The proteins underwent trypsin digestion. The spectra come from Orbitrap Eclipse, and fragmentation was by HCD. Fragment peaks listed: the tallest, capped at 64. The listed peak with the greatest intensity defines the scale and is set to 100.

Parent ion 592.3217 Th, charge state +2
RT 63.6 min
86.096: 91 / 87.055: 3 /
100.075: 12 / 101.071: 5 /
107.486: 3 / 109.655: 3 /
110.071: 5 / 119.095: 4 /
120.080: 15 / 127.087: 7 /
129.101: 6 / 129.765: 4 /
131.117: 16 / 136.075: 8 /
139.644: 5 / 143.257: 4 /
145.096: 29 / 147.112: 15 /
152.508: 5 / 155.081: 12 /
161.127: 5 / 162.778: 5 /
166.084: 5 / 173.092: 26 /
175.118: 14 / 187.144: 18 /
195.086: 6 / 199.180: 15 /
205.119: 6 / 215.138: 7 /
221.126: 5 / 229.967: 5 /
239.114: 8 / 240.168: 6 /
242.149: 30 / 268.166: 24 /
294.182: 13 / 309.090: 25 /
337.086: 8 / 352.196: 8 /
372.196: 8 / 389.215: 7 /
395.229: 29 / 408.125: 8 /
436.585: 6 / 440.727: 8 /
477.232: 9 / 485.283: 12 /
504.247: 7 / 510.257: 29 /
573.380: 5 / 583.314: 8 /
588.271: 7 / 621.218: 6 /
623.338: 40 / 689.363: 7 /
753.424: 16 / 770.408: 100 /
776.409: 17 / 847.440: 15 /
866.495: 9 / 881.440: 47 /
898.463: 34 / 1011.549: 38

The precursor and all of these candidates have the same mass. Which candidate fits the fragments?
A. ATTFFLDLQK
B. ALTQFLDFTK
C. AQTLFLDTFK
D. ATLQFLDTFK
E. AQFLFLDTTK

Best fit: D
b and y ions with a match: 3 for A, 6 for B, 6 for C, 9 for D and 1 for E.

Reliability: firm, 99%
Interpreted peaks:
- y1, 147.112
- y2, 294.182
- y3, 395.229
- y4, 510.257
- y5, 623.338
- y6, 770.408
- y7, 898.463
- y8, 1011.549
- b2, 173.092
- y1-H2O, 129.101
- y7-NH3, 881.440
- y7-H2O(2+), 440.727
- b2-H2O, 155.081
- b3-H2O, 268.166
- a2, 145.096
- parent-H2O(2+), 583.314
- int TL-CO, 187.144
- int TL, 215.138
- int LQ, 242.149
- int LQF, 389.215
- int FLDT, 477.232
- int QFLD, 504.247
- imm. L/I, 86.096
- imm. Q, 101.071
- imm. F, 120.080